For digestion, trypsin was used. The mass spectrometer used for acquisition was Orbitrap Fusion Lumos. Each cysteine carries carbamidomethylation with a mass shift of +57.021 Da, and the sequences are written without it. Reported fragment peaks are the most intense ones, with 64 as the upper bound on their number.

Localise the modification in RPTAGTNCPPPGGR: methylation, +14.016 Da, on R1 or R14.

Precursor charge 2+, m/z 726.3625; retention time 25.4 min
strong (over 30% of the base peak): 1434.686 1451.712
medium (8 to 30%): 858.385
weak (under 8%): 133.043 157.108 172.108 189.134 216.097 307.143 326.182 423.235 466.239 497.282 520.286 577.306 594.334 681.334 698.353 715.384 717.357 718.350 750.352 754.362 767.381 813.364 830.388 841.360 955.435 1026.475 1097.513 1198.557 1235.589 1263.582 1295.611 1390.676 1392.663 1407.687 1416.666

The position is R14, as in RPTAGTNCPPPGGR(me). A fit to b7 at 698.353, b8 at 858.385 and y13 at 1295.611 is obtained with R14 and not with R1.

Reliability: 90%
Peaks accounted for: [(189.13, "y1"), (497.28, "y5"), (594.33, "y6"), (754.36, "y7"), (1026.48, "y10"), (1097.51, "y11"), (1198.56, "y12"), (1295.61, "y13"), (698.35, "b7"), (858.39, "b8"), (955.44, "b9"), (1263.58, "b13"), (172.11, "y1-NH3"), (577.31, "y6-NH3"), (466.24, "b5-NH3"), (681.33, "b7-NH3"), (841.36, "b8-NH3"), (830.39, "a8"), (1235.59, "a13"), (717.36, "parent-H2O++"), (1451.71, "parent"), (133.04, "C(cam) immonium")]